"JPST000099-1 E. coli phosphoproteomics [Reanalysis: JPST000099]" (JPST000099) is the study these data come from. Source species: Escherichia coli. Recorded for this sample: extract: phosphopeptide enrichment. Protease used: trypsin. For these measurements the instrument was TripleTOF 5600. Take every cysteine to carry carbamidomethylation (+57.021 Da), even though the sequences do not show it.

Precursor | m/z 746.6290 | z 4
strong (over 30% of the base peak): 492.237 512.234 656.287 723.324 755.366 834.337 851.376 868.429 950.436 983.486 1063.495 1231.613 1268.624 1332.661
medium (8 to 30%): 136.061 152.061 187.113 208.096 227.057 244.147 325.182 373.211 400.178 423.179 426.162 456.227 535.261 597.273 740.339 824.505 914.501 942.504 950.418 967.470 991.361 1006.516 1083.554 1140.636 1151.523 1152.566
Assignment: DKPEDAVLDVQGIATVTPAIVQACTQ[+0.9840]DK (prob. 80%); alternatively DKPEDAVLDVQGIATVTPAIVQ[+0.9840]ACTQDK (prob. 5%); alternatively anything else (prob. 15%)
The site of the modification is ambiguous.
Interpreted peaks (best match): y11 at 1231.613, y7 at 851.376, y12 at 1332.661, y9 at 1063.495, b6 at 656.287, b7 at 755.366, b9 at 983.486, y4 at 492.237, b8 at 868.429, y7-17 at 834.337, y18-18^2 at 942.504, int. ATVT at 373.211, y8 at 950.418